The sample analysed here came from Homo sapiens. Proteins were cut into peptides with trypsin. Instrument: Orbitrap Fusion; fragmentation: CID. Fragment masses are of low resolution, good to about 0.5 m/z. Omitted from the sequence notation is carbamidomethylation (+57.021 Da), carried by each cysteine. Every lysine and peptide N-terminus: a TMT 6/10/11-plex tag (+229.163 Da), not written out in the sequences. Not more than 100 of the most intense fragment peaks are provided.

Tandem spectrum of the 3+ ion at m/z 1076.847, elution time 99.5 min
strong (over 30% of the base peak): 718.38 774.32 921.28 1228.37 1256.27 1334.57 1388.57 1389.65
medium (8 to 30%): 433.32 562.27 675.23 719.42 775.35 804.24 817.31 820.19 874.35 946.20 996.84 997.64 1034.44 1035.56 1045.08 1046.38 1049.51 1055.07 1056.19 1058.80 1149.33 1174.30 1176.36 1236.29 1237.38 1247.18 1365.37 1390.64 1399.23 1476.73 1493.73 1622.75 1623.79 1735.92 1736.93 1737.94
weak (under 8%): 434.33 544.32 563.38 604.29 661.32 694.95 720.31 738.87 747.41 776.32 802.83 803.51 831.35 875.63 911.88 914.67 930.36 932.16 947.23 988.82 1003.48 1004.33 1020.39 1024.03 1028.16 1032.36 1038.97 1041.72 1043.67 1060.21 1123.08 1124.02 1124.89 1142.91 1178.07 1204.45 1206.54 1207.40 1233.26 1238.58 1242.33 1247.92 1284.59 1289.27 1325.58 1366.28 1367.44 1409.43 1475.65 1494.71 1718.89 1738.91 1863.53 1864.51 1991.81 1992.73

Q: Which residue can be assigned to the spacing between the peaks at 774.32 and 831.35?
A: Gap 57.03: glycine (G), residue mass 57.02.

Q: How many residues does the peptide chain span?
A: 27 amino acid residues.

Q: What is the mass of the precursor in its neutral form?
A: Applying (m/z − 1.00728) × 3 yields 3227.519 Da.

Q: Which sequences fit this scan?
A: LTCAVGDGGNDVSM[+15.9949]IQESDCGVGVEGK
Certainty: 0.99

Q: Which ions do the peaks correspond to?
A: y2 (433.32); y3 (562.27); y4 (661.32); y5 (718.38); y6 (817.31); y7 (874.35); y8 (1034.44); y9 (1149.33); y10 (1236.29); y11 (1365.37); y12 (1493.73); y12(2+) (747.41); y13(2+) (804.24); y15(2+) (921.28); y17(2+) (1028.16); y22(2+) (1228.37); b3 (604.29); b4 (675.23); b5 (774.32); b6 (831.35); b7 (946.20); b8 (1003.48); b10 (1174.30); b12 (1388.57); b14 (1622.75); b15 (1735.92); b17 (1992.73); b17(2+) (996.84); b20(2+) (1178.07); b21(2+) (1206.54); b22(2+) (1256.27); b23(2+) (1284.59); b24(2+) (1334.57); y3-H2O (544.32); y12-NH3 (1476.73); b14-H2O(2+) (802.83); b22-H2O(2+) (1247.18); y2 13C (434.33); y3 13C (563.38); y5 13C (719.42); b5 13C (775.35); b7 13C (947.23); y8 13C (1035.56); y10 13C (1237.38); y11 13C (1366.28); b12 13C (1389.65); y12 13C (1494.71); b14 13C (1623.79); b15 13C (1736.93)

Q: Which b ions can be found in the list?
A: b3, b4, b5, b6, b7, b8, b10, b12, b14, b15, b17, b20, b21, b22, b23 and b24.

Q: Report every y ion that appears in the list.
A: y2, y3, y4, y5, y6, y7, y8, y9, y10, y11, y12, y13, y15, y17 and y22.

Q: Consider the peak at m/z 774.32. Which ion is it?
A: At m/z 774.32 the ion is b5, which denotes the first 5 residues (LTCAV), charge 1+.

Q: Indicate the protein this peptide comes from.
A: Probable phospholipid-transporting ATPase IIA (ATP9A, O75110), residues 779 to 805.